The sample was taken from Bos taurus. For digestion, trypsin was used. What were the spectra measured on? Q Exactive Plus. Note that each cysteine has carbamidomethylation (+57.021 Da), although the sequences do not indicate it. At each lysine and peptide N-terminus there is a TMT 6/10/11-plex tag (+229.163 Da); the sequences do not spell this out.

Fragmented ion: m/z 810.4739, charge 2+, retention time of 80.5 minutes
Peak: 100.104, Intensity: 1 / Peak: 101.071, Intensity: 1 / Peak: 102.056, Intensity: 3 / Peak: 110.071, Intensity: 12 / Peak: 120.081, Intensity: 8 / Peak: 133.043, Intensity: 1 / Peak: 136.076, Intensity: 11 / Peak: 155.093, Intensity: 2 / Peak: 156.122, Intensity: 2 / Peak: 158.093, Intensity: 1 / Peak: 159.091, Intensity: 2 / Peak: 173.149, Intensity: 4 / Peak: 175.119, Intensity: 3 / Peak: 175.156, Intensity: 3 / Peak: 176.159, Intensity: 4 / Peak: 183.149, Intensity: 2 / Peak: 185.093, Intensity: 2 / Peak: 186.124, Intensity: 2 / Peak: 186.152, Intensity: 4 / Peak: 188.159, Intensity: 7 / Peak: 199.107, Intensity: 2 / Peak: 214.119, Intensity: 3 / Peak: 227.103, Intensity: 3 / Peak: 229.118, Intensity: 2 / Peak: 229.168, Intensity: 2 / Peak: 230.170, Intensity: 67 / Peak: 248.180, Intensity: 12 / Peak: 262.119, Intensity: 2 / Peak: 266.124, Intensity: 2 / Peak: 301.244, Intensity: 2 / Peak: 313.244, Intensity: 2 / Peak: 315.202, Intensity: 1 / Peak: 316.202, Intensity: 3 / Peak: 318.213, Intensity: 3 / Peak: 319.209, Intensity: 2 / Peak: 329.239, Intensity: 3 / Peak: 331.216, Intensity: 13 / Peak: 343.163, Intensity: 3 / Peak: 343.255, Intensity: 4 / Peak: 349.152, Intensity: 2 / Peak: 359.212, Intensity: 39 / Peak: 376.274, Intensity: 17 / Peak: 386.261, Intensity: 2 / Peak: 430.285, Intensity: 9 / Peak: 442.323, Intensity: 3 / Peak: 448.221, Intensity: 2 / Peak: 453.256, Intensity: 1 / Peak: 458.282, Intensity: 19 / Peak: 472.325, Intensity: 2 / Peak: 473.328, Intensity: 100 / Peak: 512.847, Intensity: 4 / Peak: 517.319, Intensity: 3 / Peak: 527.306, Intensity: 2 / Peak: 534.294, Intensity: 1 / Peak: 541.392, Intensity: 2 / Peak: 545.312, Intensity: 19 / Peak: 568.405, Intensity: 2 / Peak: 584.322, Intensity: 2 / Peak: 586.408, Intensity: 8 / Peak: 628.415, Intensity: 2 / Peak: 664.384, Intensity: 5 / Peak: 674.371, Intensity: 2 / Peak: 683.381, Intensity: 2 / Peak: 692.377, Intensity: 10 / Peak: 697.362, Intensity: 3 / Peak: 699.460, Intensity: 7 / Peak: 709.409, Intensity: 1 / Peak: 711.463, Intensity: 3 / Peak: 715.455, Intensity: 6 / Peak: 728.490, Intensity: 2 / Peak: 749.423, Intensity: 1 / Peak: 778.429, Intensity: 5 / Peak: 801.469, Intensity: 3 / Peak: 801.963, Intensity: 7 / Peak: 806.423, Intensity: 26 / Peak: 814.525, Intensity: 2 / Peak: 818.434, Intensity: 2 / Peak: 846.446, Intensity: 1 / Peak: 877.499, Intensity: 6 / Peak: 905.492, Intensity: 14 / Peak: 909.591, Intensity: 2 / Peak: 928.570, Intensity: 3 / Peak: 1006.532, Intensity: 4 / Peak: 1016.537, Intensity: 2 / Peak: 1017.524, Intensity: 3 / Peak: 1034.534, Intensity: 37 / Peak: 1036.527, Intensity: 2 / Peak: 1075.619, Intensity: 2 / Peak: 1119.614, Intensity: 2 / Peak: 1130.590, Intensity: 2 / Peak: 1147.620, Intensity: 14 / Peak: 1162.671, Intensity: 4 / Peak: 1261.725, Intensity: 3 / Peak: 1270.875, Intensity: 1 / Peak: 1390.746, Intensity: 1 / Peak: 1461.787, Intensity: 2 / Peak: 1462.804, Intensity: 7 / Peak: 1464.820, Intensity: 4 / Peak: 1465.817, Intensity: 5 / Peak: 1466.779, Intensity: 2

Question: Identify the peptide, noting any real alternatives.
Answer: EVSFNVEIPK, confident, 99%

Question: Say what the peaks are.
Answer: y1+ at 376.274 | y2+ at 473.328 | y3+ at 586.408 | y4+ at 715.455 | y5+ at 814.525 | y6+ at 928.570 | y8+ at 1162.671 | y9+ at 1261.725 | b1+ at 359.212 | b2+ at 458.282 | b3+ at 545.312 | b4+ at 692.377 | b5+ at 806.423 | b6+ at 905.492 | b7+ at 1034.534 | b8+ at 1147.620 | y3-H2O+ at 568.405 | b3-H2O+ at 527.306 | b4-H2O+ at 674.371 | b8-NH3+ at 1130.590 | a1+ at 331.216 | a2+ at 430.285 | a3+ at 517.319 | a4+ at 664.384 | a5+ at 778.429 | a6+ at 877.499 | a7+ at 1006.532 | precursor-H2O++ at 801.469 | precursor-NH3++ at 801.963 | int(NV-CO) at 186.124 | int(NV) at 214.119 | int(VE) at 229.118 | int(FN) at 262.119 | int(NVE) at 343.163 | int(SFN) at 349.152 | int(VSFN) at 448.221 | imm(E) at 102.056 | imm(F) at 120.081 | whole tag at 230.170

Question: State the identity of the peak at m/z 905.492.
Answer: The signal at m/z 905.492 corresponds to b6+, namely the first 6 residues (EVSFNV), charge 1+.